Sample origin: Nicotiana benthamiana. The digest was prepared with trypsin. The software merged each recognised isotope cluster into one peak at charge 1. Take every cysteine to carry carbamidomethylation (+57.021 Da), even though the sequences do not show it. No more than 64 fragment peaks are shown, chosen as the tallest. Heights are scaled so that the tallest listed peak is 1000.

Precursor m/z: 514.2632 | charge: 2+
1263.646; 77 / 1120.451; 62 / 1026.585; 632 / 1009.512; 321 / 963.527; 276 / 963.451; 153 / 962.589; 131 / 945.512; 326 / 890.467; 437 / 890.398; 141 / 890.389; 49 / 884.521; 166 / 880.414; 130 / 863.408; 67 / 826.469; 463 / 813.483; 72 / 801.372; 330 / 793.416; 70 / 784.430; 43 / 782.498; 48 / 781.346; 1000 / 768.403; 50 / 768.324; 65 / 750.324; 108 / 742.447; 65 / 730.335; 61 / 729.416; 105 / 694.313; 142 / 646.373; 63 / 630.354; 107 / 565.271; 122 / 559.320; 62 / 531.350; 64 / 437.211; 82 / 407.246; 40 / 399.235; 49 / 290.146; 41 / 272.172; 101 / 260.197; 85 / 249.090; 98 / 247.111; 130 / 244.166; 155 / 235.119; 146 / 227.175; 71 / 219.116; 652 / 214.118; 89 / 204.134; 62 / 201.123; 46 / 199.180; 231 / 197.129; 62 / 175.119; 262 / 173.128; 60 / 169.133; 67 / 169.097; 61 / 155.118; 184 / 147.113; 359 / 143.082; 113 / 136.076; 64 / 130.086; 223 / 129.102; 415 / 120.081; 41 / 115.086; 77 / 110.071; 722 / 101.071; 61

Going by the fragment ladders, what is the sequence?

The precursor at m/z 514.2632 with charge 2+ has a neutral mass of 1026.512 Da.

y series, C-terminal residue first, counted from water plus a proton (19.018):
y1 147.113: +128.095 = K
y2 260.197: +113.084 = L/I
y 531.350: +271.153 = an open gap
y 646.373: +115.023 = D
y 793.416: +147.043 = M(+15.99)
y 890.467: +97.051 = P
Between the last y ion and the whole peptide (MH+): 137.05 = H

b-ion ladder, read starting at the N-terminus, from a single proton (1.007):
b2 235.119: +234.112 = possibly A + Y, or F + S, or H + P (order not shown)
b 768.324: +533.205 = an open gap
What is left from the last b ion to MH+ less water: 241.18 = possibly K + L/I (order not shown)

Combined: HPM[Oxidation]D[271.153]LK. These steps give only the mass of each gap. I and L are not distinguished.

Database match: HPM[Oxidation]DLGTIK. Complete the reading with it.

LGT accounts for the 271.153 gap (calc. 271.153).
Its calculated mass is 1026.517 Da, and the precursor gives 1026.512.

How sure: confident
Annotation: immonium H = 110.071, y8-CH4SO = 826.469, y8 = 890.467, y1-H2O = 129.102, y1 = 147.113, y1-NH3 = 130.086, b2 = 235.119, b7-H2O = 750.324, y7-CH4SO = 729.416, b4 2+ = 249.090, y2 = 260.197, y7 = 793.416, b8-H2O = 863.408, b7 = 768.324, y5 = 531.350, y6 = 646.373, y4-NH3 2+ = 201.123